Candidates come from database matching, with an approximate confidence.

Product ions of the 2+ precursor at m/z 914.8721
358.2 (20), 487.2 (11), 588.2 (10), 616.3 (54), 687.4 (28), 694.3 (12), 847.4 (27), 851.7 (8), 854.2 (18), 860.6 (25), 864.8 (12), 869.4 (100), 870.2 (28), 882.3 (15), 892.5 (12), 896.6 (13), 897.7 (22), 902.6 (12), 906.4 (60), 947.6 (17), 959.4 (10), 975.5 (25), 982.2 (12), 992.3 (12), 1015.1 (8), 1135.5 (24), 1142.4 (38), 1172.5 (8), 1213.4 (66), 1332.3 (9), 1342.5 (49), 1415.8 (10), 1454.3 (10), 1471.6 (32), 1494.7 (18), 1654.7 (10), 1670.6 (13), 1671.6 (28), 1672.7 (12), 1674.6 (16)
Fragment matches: 694.3 [y5]; 854.2 [y6]; 982.2 [y7]; 1142.4 [y8]; 1213.4 [y9]; 1342.5 [y10]; 1471.6 [y11]; 358.2 [b1]; 487.2 [b2]; 616.3 [b3]; 687.4 [b4]; 847.4 [b5]; 975.5 [b6]; 1135.5 [b7]; 1494.7 [b10]; 1654.7 [b11]; 588.2 [a3]
Possible sequences:
1. (tmt)-QEEAC(cam)QC(cam)QC(cam)AC(cam)R - high
Molecular formula: C65[13C]4H114N23[15N]O26S4; Monoisotopic mass: 1827.7323 Da; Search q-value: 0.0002; Source protein: Metal regulatory transcription factor 1 (MTF1, Q14872); Neutral mass: 1827.730 Da

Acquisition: Origin (species): Homo sapiens. Experimental condition: fraction: 2. Digestion protease: trypsin. Mass spectrometer Orbitrap Fusion Lumos, fragmentation CID. Fragment masses are of low resolution, good to about 0.5 m/z.